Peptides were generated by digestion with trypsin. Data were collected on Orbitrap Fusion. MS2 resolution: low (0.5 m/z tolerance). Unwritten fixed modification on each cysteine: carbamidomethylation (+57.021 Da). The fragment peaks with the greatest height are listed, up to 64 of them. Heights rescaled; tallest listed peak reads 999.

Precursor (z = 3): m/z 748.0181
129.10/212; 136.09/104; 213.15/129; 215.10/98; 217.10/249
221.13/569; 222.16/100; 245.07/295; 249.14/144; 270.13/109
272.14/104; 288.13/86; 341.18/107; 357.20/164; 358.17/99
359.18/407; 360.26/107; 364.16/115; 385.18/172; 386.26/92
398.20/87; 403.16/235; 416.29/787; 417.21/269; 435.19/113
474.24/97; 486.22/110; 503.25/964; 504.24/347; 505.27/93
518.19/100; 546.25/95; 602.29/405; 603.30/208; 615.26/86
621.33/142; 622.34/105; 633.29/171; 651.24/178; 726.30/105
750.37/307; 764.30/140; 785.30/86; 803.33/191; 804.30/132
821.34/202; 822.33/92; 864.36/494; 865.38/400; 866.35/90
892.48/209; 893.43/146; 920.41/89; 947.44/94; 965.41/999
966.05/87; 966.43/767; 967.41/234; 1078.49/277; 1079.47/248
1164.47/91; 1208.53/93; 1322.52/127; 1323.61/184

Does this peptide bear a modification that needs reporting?
Modifications to report: none.

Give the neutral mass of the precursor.
Neutral mass = 3 × (m/z − 1.00728) = 2241.032 Da.

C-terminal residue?
Residue: lysine (K).

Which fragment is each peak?
359.18: y3, 416.29: y4, 503.25: y5, 602.29: y6, 864.36: y8, 965.41: y9, 1078.49: y10, 1322.52: y12, 249.14: b2, 651.24: b6, 764.30: b7, 821.34: b8, 920.41: b9, 1164.47: b11, 129.10: y1-H2O, 245.07: y2-NH3, 341.18: y3-H2O, 398.20: y4-H2O, 486.22: y5-NH3, 947.44: y9-H2O, 633.29: b6-H2O, 803.33: b8-H2O, 221.13: a2, 518.19: b5-H2O or b10^2, 360.26: y3 isotope, 417.21: y4 isotope, 504.24: y5 isotope, 603.30: y6 isotope, 822.33: b8 isotope

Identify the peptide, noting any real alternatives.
{"TFSEADLGVDEITDFVSGPDK": "99%"}

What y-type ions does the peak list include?
y3, y4, y5, y6, y8, y9, y10 and y12.

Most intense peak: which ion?
m/z 965.41 is y9: the last 9 residues (TDFVSGPDK), charge 1+.

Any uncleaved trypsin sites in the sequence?
None.

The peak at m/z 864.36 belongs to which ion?
The peak at m/z 864.36 is y8: the last 8 residues (DFVSGPDK), charge 1+.